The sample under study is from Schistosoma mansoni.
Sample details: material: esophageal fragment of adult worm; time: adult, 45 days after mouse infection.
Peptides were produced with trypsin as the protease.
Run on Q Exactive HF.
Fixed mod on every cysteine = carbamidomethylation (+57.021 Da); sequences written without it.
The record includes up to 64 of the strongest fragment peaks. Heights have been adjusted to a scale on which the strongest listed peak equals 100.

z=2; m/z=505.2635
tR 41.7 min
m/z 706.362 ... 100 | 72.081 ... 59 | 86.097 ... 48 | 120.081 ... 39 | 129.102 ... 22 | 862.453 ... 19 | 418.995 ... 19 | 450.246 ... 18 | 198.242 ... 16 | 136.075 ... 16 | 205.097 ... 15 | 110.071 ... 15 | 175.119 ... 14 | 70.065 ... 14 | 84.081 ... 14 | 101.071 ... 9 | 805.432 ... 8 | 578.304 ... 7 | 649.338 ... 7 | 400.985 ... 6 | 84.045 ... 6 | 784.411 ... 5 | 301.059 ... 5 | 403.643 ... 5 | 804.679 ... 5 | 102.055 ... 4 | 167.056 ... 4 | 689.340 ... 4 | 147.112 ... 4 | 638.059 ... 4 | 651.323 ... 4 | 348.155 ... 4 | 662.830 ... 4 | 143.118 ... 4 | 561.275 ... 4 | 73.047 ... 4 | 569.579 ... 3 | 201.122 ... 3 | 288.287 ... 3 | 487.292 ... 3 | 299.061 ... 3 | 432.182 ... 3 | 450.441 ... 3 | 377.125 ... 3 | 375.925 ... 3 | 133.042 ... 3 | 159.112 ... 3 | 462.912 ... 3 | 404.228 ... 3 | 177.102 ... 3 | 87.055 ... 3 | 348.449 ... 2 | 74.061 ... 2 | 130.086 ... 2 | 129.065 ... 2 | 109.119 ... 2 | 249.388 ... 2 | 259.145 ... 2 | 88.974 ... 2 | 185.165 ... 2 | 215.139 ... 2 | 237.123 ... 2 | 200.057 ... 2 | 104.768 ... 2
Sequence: FGVGAQGAFR [0.99]
Modified residues: none; Elemental formula: C46H68N14O12; Matched intensity: 51%; Species: Schistosoma mansoni; Observed mass: 1008.512 Da
Fragment ions:
72.081 imm V
84.045 imm Q-NH3
101.071 imm Q
120.081 imm F
129.065 int(GA)
175.119 y1
177.102 a2
205.097 b2
450.246 y4
561.275 y5-NH3
578.304 y5
649.338 y6
689.340 y7-NH3
706.362 y7
805.432 y8
862.453 y9